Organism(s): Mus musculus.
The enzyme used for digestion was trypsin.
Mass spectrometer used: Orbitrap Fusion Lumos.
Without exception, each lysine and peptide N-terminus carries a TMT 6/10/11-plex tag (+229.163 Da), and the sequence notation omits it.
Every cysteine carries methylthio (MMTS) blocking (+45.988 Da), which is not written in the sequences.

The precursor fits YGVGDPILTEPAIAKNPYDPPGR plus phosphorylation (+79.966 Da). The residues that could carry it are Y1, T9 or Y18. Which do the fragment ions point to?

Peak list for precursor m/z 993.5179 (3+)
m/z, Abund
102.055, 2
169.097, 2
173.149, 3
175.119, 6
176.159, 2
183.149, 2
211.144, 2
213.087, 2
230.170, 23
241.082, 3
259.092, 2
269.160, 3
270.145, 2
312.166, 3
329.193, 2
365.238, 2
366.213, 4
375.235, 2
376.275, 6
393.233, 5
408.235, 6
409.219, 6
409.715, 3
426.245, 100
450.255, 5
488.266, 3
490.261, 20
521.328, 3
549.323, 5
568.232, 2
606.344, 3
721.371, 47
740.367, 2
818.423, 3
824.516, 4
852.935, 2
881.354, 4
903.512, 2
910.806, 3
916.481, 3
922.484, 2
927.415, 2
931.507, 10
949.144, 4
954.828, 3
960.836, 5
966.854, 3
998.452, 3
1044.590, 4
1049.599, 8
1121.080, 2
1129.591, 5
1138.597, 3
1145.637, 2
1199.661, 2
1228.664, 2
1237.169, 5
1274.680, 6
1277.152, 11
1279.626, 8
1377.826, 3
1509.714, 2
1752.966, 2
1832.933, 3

A fit to y7 at 881.354, b16^2+ at 1049.599 and b10 at 1274.680 is obtained with Y18 and not with T9. The site that agrees with b5 at 721.371, b7 at 931.507 and b16^2+ at 1049.599 is Y18 and not Y1. Site: Y18. Peptide: YGVGDPILTEPAIAKNPY(ph)DPPGR.

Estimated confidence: 99%
Assigned peaks: 426.245 is y4, 721.371 is b5, 230.170 is cleaved tag, 1277.152 is b19^2+, 931.507 is b7, 1049.599 is b16^2+, 175.119 is y1, 408.235 is y4-H2O, 409.219 is y4-NH3, 1274.680 is b10, 450.255 is b2, 549.323 is b3, 1129.591 is y18^2+, 393.233 is b1, 824.516 is int. PAIAKN, 881.354 is y7, 1044.590 is b8, 521.328 is a3, 818.423 is b6, 312.166 is y3-NH3, 606.344 is b4, 903.512 is a7, 365.238 is a1, 329.193 is y3, 1145.637 is b9, 183.149 is int. PI-CO, 852.935 is y13^2+, 211.144 is int. PI, 102.055 is imm. E, 169.097 is int. PA, 213.087 is int. DP, 1121.080 is y18-NH3^2+